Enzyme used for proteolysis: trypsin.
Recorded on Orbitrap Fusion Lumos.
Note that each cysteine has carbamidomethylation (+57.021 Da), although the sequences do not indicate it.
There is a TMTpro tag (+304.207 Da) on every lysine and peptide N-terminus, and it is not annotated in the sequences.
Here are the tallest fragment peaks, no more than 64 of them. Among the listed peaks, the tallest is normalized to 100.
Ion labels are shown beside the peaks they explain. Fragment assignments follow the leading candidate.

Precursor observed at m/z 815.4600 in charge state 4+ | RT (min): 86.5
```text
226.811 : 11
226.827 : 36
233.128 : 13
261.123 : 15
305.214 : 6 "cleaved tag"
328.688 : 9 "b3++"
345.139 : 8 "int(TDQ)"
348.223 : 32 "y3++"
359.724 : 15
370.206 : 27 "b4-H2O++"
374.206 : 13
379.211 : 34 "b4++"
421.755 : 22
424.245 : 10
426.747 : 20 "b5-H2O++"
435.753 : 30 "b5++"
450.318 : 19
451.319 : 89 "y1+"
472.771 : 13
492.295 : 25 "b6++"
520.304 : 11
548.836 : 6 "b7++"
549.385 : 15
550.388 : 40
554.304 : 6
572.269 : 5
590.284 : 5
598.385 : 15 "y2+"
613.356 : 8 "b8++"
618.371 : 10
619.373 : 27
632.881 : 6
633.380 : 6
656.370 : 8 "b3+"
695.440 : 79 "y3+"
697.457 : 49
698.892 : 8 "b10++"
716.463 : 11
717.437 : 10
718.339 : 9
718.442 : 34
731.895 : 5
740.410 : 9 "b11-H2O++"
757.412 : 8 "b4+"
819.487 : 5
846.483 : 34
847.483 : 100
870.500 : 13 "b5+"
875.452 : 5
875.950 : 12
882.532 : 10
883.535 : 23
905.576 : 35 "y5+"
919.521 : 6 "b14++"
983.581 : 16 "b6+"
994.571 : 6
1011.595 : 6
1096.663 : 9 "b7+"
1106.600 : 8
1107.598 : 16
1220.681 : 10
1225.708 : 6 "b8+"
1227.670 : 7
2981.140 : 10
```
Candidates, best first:
* HVDTILLENGTLNLTDQTAPLPFK (0.99)
Chemical formula: C135[13C]14H242N32[15N]4O44 | Calculated mass: 3257.8157 Da | Error: -1.5 ppm | Explained intensity: 43% | Cleavages seen: 12 of 23 | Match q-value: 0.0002 | Observed mass: 3257.811 Da
Likely interfering peptide: SGAVVEPYLSEQWFVK, 3+, precursor 816.45. Ions: b3+ 520.304, y2+ 550.388, b4+ 619.373, y3+ 697.457, b5+ 718.442, b6+ 847.483, y4+ 883.535, y5+ 1011.595, b8+ 1107.598, b9+ 1220.681, y7+ 1227.670